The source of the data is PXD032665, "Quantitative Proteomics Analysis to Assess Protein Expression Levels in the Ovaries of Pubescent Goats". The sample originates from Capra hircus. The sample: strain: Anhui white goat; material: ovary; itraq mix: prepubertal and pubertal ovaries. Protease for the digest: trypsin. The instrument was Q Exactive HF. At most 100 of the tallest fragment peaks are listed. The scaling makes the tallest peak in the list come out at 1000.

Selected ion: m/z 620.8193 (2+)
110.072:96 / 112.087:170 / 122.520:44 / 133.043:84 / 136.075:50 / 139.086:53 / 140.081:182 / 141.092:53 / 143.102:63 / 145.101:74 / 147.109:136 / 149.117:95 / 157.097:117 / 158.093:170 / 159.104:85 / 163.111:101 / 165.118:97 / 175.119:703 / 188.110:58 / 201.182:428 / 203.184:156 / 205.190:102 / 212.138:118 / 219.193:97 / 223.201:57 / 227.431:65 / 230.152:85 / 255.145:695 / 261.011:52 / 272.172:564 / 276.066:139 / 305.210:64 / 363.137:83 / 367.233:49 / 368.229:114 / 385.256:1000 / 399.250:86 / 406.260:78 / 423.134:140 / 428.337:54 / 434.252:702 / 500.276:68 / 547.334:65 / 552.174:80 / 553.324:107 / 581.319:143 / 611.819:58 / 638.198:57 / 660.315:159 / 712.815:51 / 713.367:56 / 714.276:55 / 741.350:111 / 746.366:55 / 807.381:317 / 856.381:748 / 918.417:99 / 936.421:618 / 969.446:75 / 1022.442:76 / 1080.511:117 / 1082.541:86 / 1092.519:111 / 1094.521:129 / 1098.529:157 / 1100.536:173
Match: (+304.21)-EFC(+57.02)DLPR
Probability correct: 99%
Not ruled out: -
Elemental formula: C47[13C]7H85N14[15N]O16S
Calculated monoisotopic mass: 1239.6225 Da
Intensity explained: 57%
Bonds covered: 6 of 6
Observed mass: 1239.624 Da
Order taken from the database: none
Labelled peaks: {"175.119": "y1", "272.172": "y2", "385.256": "y3", "500.276": "y4", "660.315": "y5", "807.381": "y6", "434.252": "b1", "581.319": "b2", "741.350": "b3", "856.381": "b4", "158.093": "y1-NH3", "255.145": "y2-NH3", "368.229": "y3-NH3", "406.260": "a1", "553.324": "a2", "713.367": "a3", "611.819": "precursor-H2O++", "276.066": "int C(+57.02)D", "423.134": "int FC(+57.02)D", "112.087": "imm. R-NH3", "133.043": "imm. C(cam)", "305.210": "cleaved tag"}